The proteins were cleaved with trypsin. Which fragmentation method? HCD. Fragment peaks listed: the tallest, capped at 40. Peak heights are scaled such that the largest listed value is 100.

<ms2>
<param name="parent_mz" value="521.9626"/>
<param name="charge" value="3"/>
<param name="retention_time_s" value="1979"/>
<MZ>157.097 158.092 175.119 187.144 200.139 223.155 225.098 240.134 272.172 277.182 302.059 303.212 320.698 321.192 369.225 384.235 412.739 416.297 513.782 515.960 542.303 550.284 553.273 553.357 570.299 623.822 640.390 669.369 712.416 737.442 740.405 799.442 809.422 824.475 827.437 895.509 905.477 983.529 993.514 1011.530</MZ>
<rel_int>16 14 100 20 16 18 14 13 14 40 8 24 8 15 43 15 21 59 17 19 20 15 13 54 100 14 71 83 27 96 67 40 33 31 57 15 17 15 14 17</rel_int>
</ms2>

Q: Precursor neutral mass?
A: (m/z − 1.00728) × 3 = 1562.866 Da.

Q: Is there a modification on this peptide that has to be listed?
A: Modifications to report: none.

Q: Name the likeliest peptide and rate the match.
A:
1. NLRGEVASPSHIKR, probability 99%

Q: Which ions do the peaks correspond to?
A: y1 175.119, b5 570.299, y6 737.442, b6 669.369, y5 640.390, b7 740.405, y3 416.297, b8 827.437, y4 553.357, y6^2 369.225, y4^2 277.182, a8 799.442, b8-H2O 809.422, y7 824.475, a7 712.416, y2 303.212, y7^2 412.739, a5 542.303, p-H2O^3 515.960, b10 1011.530, a2 200.139, b3 384.235, a10 983.529, y8 895.509, b10-H2O 993.514, y1-NH3 158.092, int(SH) 225.098, b5-NH3 553.273, y5^2 320.698